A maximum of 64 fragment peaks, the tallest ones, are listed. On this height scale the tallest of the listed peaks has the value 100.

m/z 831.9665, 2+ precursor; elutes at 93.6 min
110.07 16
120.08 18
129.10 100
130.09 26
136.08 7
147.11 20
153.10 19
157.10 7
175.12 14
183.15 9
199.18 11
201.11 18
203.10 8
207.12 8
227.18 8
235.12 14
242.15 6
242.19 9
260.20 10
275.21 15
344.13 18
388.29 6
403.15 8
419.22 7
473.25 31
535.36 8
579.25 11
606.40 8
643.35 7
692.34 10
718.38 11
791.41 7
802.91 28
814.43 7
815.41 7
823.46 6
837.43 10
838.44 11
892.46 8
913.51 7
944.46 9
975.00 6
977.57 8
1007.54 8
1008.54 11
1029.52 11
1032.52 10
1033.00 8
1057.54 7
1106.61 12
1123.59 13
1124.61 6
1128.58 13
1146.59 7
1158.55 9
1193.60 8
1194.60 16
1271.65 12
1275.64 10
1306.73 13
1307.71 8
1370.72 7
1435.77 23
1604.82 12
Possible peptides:
1. KVESLQ(+0.98)EEIAFLKK [0.99]
PTMs: deamidation on Q6 | Chemical formula: C76H127N17O24 | Mass error: -3.3 ppm | Explained intensity: 41% | Cleavages seen: 11 of 13 | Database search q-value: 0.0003 | Organism: Mus musculus | Residues whose order the peaks leave open: K1-V2, S4-L5
Interpreted peaks: immonium F 120.08, y1-H2O 129.10, y1-NH3 130.09, y1 147.11, y2 275.21, y3 388.29, y4 535.36, y5 606.40, y12++ 718.38, b7 815.41, parent-NH3++ 823.46, b8 944.46, y8 977.57, b9 1057.54, y9 1106.61, b10 1128.58, b11 1275.64, y11 1306.73, b12-H2O 1370.72, y12 1435.77

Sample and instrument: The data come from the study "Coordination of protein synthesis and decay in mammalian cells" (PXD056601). Organism: Mus musculus. The proteins had been digested by trypsin. Acquisition details: instrument Orbitrap Exploris 480, fragmentation HCD.